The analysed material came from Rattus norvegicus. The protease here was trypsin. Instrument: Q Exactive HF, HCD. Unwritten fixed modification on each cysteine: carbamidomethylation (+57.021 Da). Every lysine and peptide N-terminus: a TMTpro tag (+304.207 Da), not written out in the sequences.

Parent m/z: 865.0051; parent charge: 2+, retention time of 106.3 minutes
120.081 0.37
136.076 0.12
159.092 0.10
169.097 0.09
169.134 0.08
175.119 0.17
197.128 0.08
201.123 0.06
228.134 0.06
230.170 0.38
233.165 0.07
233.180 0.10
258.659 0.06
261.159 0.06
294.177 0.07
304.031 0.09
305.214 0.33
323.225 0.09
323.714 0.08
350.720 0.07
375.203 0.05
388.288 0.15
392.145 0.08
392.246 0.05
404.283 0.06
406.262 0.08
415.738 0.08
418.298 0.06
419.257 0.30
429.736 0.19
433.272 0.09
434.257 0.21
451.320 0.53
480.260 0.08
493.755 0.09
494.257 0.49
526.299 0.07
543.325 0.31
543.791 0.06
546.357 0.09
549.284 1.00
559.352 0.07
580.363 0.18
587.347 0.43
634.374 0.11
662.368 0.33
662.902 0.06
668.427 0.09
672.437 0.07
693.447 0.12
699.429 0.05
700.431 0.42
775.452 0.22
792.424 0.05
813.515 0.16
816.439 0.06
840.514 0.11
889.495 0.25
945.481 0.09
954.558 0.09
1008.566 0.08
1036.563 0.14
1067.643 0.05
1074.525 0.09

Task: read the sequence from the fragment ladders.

A neutral mass of 1727.996 Da follows from the precursor at m/z 865.0051 with charge 2+.

y ions read from the C-terminal end; the starting point is water plus a proton (19.018):
y1 451.320: +432.302 = K(+304.21)
y2 580.363: +129.043 = E
y3 693.447: +113.084 = L/I
y4 840.514: +147.067 = F
y5 954.558: +114.044 = N
y6 1067.643: +113.085 = L/I
End of the y ladder to MH+: 661.36 = an unread stretch

b ions, from the N-terminus, starting at a proton (1.007):
b1 434.257: +433.250 = E with the terminal +304.21
b2 549.284: +115.027 = D
b3 662.368: +113.084 = L/I
b4 775.452: +113.084 = L/I
b5 889.495: +114.043 = N
b6 1036.563: +147.068 = F
MH+ - H2O - last b ion: 674.43 = an unread stretch

The peptide EDILNFLEK is the match, with a theoretical mass of 1727.995 Da. Telling L from I takes more than these masses.

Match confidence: 99%
Peak assignments:
- 120.081: F immonium
- 305.214: whole tag
- 375.203: internal LNF
- 406.262: a1
- 434.257: b1
- 451.320: y1
- 549.284: b2
- 580.363: y2
- 634.374: a3
- 662.368: b3
- 693.447: y3
- 775.452: b4
- 840.514: y4
- 889.495: b5
- 954.558: y5
- 1008.566: a6
- 1036.563: b6
- 1067.643: y6